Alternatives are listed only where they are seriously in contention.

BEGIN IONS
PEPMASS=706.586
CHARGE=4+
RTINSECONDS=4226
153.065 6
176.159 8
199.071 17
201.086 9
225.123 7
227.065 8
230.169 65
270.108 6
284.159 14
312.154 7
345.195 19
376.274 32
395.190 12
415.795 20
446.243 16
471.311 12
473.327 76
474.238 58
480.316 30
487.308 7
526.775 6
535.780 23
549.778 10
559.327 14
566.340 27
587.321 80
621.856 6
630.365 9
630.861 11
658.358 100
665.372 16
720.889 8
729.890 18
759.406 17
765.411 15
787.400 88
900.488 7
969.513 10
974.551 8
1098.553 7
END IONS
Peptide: [TMT6plex]-DELAELS[Phospho]EAES[Phospho]EGDEK[TMT6plex]PK[TMT6plex] (0.99)
Chemical formula: C105[13C]12H192N23[15N]3O49P2
Bonds covered: 12 of 17
Organism: Homo sapiens
Order not fixed by the main ion series: S7-S11, G13-D14
Assigned peaks:
201.09 internal AE
230.17 whole tag
345.20 b1
376.27 y1
415.80 y3++
446.24 a2
471.31 y4-H2O++
473.33 y2
474.24 b2
480.32 y4++
487.31 internal EK[TMT6plex]
559.33 a3
566.34 y6++
587.32 b3
621.86 y7-H2O++
630.37 a4
630.86 y7++
658.36 b4
665.37 y8-H3PO4++
729.89 y9-H3PO4++
759.41 a5
765.41 y10-H3PO4++
787.40 b5
900.49 b6
969.51 b7-H3PO4
1098.55 b8-H3PO4

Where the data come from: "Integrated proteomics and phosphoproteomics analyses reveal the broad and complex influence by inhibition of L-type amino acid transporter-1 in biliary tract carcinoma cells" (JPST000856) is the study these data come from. Source organism: Homo sapiens. Conditions of this sample: strain: KKU-213; material: biliary tract cancer cells; extract: IMAC phosphopeptide enrichment. Protease for the digest: trypsin. Acquisition instrument: Q Exactive.